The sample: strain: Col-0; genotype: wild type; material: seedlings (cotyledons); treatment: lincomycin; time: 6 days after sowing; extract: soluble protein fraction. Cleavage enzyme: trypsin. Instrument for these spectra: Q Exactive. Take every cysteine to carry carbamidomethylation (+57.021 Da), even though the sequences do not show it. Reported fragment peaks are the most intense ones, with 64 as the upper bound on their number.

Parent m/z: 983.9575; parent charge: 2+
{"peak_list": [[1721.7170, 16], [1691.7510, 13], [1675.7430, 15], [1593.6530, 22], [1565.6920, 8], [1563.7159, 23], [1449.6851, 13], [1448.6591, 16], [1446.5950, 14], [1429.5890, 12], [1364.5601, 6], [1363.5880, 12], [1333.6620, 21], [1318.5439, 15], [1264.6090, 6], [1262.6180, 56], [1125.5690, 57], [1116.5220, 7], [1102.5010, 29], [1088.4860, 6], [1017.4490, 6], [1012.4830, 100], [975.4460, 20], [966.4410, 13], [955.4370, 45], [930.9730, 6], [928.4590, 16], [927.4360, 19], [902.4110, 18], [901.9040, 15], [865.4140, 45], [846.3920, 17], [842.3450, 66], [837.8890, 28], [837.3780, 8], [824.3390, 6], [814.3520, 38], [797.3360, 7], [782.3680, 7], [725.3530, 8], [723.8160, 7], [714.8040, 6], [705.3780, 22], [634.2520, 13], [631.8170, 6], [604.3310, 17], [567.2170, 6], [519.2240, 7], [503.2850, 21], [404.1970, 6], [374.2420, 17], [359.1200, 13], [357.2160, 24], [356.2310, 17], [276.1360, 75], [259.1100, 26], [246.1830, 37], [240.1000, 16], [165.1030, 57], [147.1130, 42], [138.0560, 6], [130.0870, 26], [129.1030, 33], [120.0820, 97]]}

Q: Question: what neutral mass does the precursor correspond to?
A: 1965.900 Da, obtained as 2 × (m/z − 1.00728).

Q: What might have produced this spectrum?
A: FQQDDAHIFCTTEQVK
Estimated probability: 99%
Other candidates: -

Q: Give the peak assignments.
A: 1012.4830 (y8); 120.0820 (immonium F); 276.1360 (b2); 842.3450 (b7); 1125.5690 (y9); 1262.6180 (y10); 955.4370 (b8); 865.4140 (y7); 147.1130 (y1); 814.3520 (a7); 246.1830 (y2); 129.1030 (y1-H2O); 1102.5010 (b9); 837.8890 (y14-NH3^2+); 130.0870 (y1-NH3); 259.1100 (b2-NH3); 357.2160 (y3-NH3); 1563.7159 (y13); 1593.6530 (b13); 705.3780 (y6); 503.2850 (y4); 1333.6620 (y11); 975.4460 (parent-NH3^2+); 927.4360 (a8); 902.4110 (b15-H2O^2+ isotope); 604.3310 (y5); 356.2310 (y3-H2O); 374.2420 (y3); 846.3920 (y14^2+); 1721.7170 (b14); 901.9040 (b15-H2O^2+); 1446.5950 (b12-H2O); 359.1200 (internal QDD); 1691.7510 (y14); 634.2520 (b5); 1363.5880 (b11); 837.3780 (y14-H2O^2+); 519.2240 (b4); 797.3360 (b13^2+); 782.3680 (y13^2+); 723.8160 (b12-H2O^2+); 824.3390 (b7-H2O); 404.1970 (b3); 631.8170 (y10^2+)

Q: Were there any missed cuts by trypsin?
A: No missed cleavages.